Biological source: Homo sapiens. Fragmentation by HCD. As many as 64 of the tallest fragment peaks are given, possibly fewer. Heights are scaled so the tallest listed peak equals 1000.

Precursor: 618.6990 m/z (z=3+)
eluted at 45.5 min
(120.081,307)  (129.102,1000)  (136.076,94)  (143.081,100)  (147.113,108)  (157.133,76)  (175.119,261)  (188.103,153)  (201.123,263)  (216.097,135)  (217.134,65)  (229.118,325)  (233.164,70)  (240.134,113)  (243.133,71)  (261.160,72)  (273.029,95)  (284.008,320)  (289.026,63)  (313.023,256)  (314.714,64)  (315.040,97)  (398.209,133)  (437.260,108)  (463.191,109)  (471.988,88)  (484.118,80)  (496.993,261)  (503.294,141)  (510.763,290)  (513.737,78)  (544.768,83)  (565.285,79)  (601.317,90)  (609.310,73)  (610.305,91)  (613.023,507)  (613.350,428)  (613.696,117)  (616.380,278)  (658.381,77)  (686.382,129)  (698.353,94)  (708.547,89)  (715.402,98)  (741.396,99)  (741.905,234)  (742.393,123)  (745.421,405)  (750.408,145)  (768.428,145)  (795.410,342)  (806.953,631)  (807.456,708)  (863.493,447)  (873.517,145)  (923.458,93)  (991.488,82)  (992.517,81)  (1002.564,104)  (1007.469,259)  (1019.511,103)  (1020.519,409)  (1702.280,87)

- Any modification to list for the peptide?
  Negative.

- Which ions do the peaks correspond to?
  175.119 [y(1)] | 503.294 [y(4)] | 616.380 [y(5)] | 745.421 [y(6)] | 873.517 [y(7)] | 437.260 [y(7)(2+)] | 1002.564 [y(8)] | 686.382 [y(11)(2+)] | 750.408 [y(12)(2+)] | 806.953 [y(13)(2+)] | 863.493 [y(14)(2+)] | 613.350 [y(10)-18(2+)] | 741.396 [y(12)-18(2+)] | 741.905 [y(12)-17(2+)] | 233.164 [b(4)-18(2+)] | 613.023 [parent-17(3+)] | 807.456 [y(13)(2+)+i]

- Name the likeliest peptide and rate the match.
  1. KLIQQQLEKELNTLR (confidence 0.99)

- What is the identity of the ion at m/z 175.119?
  Peak at m/z 175.119, assigned y(1): the last residue (R), charge 1+.

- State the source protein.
  Signal recognition particle receptor subunit beta (SRPRB, Q9Y5M8), residues 191 to 205.

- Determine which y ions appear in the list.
  y1, y4, y5, y6, y7, y8, y11, y12, y13 and y14.

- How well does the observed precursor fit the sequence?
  +0.9 ppm, based on a calculated m/z of 618.6984.